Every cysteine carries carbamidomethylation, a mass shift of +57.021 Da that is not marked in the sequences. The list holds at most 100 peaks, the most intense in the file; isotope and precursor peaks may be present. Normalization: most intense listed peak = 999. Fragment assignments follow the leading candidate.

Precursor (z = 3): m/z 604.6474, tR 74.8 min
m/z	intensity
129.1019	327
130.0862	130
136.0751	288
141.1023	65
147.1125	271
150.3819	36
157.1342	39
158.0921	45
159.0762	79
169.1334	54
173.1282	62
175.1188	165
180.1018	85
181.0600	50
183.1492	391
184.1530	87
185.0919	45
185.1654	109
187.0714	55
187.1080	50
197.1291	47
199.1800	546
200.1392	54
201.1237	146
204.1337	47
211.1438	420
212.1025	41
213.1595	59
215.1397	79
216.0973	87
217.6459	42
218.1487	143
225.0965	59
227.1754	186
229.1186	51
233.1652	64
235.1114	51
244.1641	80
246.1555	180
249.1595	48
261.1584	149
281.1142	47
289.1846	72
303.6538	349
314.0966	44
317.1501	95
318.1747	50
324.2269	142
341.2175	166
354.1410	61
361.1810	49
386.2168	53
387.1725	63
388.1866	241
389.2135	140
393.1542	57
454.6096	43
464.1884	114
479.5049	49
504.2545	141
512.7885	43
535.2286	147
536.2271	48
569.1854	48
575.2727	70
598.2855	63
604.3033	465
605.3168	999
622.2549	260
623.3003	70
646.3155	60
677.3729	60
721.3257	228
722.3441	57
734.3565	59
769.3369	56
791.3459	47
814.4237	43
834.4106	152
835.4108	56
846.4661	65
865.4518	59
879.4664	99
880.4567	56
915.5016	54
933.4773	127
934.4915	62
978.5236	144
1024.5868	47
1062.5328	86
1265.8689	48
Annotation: nothing assigned
Leading candidate: none found
Neutral mass: 1810.920 Da

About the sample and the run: Species listed for the study: Caenorhabditis elegans and Homo sapiens. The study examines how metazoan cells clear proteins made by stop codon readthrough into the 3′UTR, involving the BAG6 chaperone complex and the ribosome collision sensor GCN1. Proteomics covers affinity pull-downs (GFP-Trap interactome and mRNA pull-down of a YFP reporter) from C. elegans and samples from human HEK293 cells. The sample was digested using trypsin. Instrument: Q Exactive HF; fragmentation: HCD.